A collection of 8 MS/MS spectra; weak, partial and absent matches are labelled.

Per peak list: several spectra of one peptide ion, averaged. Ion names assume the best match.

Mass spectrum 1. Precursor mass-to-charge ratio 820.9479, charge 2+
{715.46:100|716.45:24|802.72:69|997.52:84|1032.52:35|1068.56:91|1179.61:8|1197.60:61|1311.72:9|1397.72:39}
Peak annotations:
1068.56 y9
997.52 y8
1197.60 y10
1397.72 y12
1032.52 b9-H2O
1179.61 y10-H2O
Leading candidate: (itraq4)-VSIEAASTFGWGK(itraq4)
Est. probability: 90%

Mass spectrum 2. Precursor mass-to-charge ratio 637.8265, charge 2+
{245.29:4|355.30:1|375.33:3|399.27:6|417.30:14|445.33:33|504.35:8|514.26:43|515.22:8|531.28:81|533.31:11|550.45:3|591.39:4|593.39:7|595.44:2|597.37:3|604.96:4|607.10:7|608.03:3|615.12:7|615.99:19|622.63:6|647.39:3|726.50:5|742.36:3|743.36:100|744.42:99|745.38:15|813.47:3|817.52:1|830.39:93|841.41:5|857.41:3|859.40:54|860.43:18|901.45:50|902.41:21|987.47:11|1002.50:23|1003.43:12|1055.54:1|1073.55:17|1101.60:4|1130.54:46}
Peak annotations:
743.36 y6
830.39 y7
531.28 y4
859.40 b8
901.45 y8
514.26 b5-H2O
1002.50 y9
1073.55 y10
987.47 b9
841.41 b8-H2O
1055.54 y10-H2O
Leading candidate: (itraq4)-GATASPDDQLR
Est. probability: 99%

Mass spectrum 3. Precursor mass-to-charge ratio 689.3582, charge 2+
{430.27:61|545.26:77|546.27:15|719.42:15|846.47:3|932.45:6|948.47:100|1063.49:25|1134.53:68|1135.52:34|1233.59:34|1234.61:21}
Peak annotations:
948.47 y9
545.26 b4
1134.53 y11
1135.52 y11 iso1
1063.49 y10
546.27 b4 iso1
719.42 y7
932.45 b8
Leading candidate: (itraq4)-VADDNSVSVTAR
Est. probability: 99%

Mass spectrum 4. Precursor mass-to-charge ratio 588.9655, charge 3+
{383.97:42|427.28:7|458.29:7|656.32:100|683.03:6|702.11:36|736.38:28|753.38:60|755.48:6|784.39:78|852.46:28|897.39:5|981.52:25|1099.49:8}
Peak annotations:
656.32 y5
784.39 y6
753.38 b6
852.46 b7
981.52 b8
Leading candidate: (itraq4)-SSAYLSVEQAC(cam)IHR
Est. probability: 90%

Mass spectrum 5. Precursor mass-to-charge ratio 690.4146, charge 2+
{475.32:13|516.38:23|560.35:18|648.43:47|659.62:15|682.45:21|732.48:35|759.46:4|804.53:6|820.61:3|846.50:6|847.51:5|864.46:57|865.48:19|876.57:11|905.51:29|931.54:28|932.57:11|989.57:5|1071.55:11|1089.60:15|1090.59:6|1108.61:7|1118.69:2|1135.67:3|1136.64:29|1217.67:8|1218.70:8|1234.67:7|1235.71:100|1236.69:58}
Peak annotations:
864.46 y7
732.48 b4
1136.64 y8
931.54 b6
516.38 b2
865.48 y7 iso1
1089.60 b8
Leading candidate: (itraq4)-VK(itraq4)SEAQGTK(itraq4)
Est. probability: 99%

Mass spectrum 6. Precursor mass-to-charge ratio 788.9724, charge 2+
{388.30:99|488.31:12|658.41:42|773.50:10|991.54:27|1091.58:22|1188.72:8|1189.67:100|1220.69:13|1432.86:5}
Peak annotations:
1189.67 b10
658.41 b5
991.54 b8
1220.69 y10
488.31 b3
Leading candidate: (itraq4)-IVMGLFGEVVPK(itraq4)
Est. probability: 90%

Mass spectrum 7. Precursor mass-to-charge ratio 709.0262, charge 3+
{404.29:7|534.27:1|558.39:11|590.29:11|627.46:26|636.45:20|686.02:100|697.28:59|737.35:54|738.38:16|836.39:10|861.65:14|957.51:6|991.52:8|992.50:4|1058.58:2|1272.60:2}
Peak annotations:
737.35 y6
590.29 y5
957.51 b7
992.50 y9-H2O
1058.58 b8
1272.60 b11-NH3
534.27 y10++
Leading candidate: (itraq4)-TINQVQETGSSVFDATQR
Est. probability: 60%

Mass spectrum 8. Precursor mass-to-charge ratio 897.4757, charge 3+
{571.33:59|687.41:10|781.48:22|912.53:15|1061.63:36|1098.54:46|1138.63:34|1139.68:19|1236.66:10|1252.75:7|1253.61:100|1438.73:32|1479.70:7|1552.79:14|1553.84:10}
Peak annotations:
1253.61 b10
571.33 b4
1138.63 b9
781.48 b6
912.53 y6
1552.79 y12
1236.66 b10-NH3
1479.70 b12
Leading candidate: (itraq4)-QLNAPLEEVDPEIADIIEHEK(itraq4)
Est. probability: 90%

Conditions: Source species: Arabidopsis thaliana. Note that fragmentation was by CID.